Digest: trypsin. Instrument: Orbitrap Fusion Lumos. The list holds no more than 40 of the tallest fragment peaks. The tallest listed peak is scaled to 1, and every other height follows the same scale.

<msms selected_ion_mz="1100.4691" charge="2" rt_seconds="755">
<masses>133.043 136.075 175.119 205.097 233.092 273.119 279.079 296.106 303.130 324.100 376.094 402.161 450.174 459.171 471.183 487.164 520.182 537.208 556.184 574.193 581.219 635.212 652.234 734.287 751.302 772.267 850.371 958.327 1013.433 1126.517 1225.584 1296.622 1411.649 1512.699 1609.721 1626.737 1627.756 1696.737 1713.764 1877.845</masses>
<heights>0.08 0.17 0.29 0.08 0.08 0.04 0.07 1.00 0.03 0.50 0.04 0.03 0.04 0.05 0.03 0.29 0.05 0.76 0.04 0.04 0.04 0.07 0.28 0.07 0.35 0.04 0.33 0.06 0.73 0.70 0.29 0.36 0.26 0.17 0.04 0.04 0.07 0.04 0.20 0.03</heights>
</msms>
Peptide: C(cam)YYSNTDAVIYVVDSC(cam)DR
Confidence: 99%
Modified residues: carbamidomethylation on C1 and carbamidomethylation on C16; Mass error: -0.6 ppm; Backbone bonds with an ion: 15 of 17; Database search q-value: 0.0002; Precursor neutral mass: 2198.924 Da
Matched peaks: 133.043 [a1], 136.075 [Y immonium], 175.119 [y1], 273.119 [y2-NH3], 296.106 [a2], 303.130 [int SNT], 324.100 [b2], 402.161 [int NTDA], 450.174 [y3], 459.171 [a3], 487.164 [b3], 520.182 [y4-NH3], 537.208 [y4], 556.184 [b4-H2O], 574.193 [b4], 635.212 [y5-NH3], 652.234 [y5], 751.302 [y6], 850.371 [y7], 958.327 [b8-NH3], 1013.433 [y8], 1126.517 [y9], 1225.584 [y10], 1296.622 [y11], 1411.649 [y12], 1512.699 [y13], 1609.721 [y14-NH3], 1626.737 [y14], 1696.737 [y15-NH3], 1713.764 [y15]